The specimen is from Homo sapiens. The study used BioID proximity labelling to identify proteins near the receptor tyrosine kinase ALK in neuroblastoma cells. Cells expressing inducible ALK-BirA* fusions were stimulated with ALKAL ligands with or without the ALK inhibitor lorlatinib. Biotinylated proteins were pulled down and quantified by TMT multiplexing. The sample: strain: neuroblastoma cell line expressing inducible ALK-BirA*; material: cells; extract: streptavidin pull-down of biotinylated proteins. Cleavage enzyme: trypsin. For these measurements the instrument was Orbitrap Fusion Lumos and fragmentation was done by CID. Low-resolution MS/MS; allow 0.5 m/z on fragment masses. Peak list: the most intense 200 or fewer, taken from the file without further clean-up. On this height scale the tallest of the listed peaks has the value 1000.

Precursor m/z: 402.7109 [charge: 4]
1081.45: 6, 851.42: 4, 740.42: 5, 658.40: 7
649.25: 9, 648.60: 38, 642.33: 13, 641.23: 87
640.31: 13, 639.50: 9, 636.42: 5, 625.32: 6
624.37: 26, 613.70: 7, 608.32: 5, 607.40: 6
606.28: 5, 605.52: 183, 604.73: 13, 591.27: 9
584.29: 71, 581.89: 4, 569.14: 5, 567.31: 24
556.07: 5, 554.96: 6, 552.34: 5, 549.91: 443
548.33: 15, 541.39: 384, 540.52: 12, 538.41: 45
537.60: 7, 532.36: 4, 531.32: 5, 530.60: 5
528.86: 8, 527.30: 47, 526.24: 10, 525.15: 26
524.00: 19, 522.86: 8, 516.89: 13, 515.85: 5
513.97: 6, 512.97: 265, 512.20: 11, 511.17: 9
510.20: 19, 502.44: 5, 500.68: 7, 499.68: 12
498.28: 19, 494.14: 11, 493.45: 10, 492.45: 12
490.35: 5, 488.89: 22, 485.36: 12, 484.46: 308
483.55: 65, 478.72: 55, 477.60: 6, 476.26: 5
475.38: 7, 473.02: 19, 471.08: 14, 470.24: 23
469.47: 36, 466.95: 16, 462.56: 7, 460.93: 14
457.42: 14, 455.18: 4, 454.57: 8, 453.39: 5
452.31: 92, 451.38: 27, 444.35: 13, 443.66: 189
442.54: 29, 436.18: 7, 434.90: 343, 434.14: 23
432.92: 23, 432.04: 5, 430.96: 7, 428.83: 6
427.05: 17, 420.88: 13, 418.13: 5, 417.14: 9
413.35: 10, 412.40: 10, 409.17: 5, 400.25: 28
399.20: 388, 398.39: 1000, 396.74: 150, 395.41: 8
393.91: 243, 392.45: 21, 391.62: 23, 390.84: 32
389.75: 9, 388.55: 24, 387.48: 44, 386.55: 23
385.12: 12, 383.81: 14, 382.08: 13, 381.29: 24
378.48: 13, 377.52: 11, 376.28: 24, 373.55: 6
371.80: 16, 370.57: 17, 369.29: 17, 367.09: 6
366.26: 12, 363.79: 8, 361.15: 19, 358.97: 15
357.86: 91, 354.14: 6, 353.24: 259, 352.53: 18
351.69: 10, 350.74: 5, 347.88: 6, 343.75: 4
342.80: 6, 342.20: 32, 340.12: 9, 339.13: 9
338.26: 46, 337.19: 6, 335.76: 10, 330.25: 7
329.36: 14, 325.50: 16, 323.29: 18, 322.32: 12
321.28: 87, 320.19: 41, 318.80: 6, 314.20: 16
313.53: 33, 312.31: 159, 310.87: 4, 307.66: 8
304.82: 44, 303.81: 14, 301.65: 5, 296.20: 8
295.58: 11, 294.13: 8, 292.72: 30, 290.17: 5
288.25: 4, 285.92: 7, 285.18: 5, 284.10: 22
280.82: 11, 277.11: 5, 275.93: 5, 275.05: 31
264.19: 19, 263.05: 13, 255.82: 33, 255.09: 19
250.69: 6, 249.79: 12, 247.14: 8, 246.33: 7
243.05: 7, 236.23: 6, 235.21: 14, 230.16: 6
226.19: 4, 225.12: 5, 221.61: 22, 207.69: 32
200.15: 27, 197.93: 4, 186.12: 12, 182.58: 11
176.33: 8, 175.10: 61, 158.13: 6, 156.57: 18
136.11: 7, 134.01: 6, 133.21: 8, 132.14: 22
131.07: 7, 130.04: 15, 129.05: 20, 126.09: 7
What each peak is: y1+ at 175.10; y3++ at 200.15; y5++ at 292.72; y2+ or y6-H2O++ at 312.31; y6++ at 321.28; b3++ at 353.24; y3-H2O+ at 381.29; precursor-H2O++++ at 398.39; y3+ at 399.20; y3+ M+1 at 400.25; b4++ at 434.90; y8-NH3++ or y8-H2O++ at 443.66; y8++ at 452.31; b5++ at 484.46; b6++ at 512.97; y4+ at 527.30; b7++ at 541.39; y5+ at 584.29; b8++ at 605.52; y6+ at 641.23; y6+ M+1 at 642.33
Likeliest peptide: (+304.21)-REDYVGGQSHR 99%
Modifications: a TMTpro tag on the N-terminus
Formula: C61[13C]7H107N21[15N]2O22
Calculated monoisotopic mass: 1606.8137 Da
Precursor error: +0.5 ppm
Matched intensity: 55%
Bonds covered: 7 of 10
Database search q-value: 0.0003
From protein: E3 ubiquitin-protein ligase RBBP6 (RBBP6, Q7Z6E9)
Position in protein: 880-890
Taxon: Homo sapiens